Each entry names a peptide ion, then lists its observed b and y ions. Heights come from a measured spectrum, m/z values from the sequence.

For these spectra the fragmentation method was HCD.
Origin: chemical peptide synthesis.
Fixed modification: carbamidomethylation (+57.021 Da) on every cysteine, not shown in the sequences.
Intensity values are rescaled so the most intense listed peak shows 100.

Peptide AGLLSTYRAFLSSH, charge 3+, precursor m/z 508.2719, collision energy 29
[129.066]=5.0 b2
[156.077]=33.0 y1
[242.150]=29.0 b3
[243.109]=10.0 y2
[330.141]=8.0 y3
[355.234]=2.0 b4
[409.219]=1.0 y7 2+
[443.225]=3.0 y4
[490.751]=4.0 y8 2+
[541.275]=13.0 y9 2+
[584.791]=100.0 y10 2+
[590.293]=2.0 y5
[641.333]=74.0 y11 2+
[661.330]=1.0 y6
[697.875]=10.0 y12 2+
[726.386]=18.0 y13 2+

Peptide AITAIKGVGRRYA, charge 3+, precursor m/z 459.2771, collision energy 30
[185.128]=9.0 b2
[286.176]=2.0 b3
[389.720]=2.0 y7 2+
[453.767]=4.0 y8 2+
[510.309]=11.0 y9 2+
[545.828]=18.0 y10 2+
[596.352]=100.0 y11 2+
[652.893]=3.0 y12 2+

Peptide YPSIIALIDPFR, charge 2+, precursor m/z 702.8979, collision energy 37
[175.119]=19.0 y1
[261.123]=12.0 b2
[348.155]=15.0 b3
[419.240]=100.0 y3
[647.351]=5.0 y5
[760.435]=11.0 y6
[831.472]=36.0 y7
[944.556]=24.0 y8
[1057.641]=9.0 y9
[1144.672]=14.0 y10